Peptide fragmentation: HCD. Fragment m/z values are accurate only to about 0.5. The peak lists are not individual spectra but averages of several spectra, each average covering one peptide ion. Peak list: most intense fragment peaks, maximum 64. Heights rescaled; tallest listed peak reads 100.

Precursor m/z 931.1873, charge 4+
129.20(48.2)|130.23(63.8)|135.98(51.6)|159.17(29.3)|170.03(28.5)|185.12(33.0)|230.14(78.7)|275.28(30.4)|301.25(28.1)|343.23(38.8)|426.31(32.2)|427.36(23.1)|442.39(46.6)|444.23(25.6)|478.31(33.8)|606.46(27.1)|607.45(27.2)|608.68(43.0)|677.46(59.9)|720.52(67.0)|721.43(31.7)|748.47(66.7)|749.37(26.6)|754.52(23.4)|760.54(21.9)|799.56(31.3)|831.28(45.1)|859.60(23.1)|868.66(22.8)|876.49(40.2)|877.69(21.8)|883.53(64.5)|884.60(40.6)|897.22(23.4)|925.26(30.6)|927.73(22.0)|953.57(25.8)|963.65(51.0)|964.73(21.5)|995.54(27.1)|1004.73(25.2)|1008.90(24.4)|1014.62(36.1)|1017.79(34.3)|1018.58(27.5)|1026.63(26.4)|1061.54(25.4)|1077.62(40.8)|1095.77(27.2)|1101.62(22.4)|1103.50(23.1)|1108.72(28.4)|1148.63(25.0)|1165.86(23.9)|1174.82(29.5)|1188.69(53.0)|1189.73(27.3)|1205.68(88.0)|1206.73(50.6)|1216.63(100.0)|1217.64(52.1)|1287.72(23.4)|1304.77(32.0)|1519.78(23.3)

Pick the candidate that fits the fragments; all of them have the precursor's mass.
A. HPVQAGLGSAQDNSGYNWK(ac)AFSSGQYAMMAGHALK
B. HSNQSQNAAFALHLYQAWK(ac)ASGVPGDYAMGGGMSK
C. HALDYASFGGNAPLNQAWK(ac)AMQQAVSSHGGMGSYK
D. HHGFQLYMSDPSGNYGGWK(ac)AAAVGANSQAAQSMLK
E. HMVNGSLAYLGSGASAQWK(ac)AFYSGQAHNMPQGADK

(D)
A count of matched b and y ions gives 6 for A, 8 for B, 5 for C, 23 for D and 6 for E.

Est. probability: 0.99
Fragment assignments: y1-H2O 129.20, imm Y 135.98, imm W 159.17, b2 275.28, b7^2 442.39, y4 478.31, y5 606.46, b5 607.45, y6 677.46, b6 720.52, b6 iso1 721.43, y7 748.47, y7 iso1 749.37, y8 876.49, y8 iso1 877.69, b7 883.53, b7 iso1 884.60, b17^2 925.26, y9 963.65, y9 iso1 964.73, b8 1014.62, b18^2 1017.79, y10 1077.62, b9 1101.62, y11 1148.63, y12 1205.68, y12 iso1 1206.73, b10 1216.63, b10 iso1 1217.64, b24^2 or y13-NH3 1287.72, y13 1304.77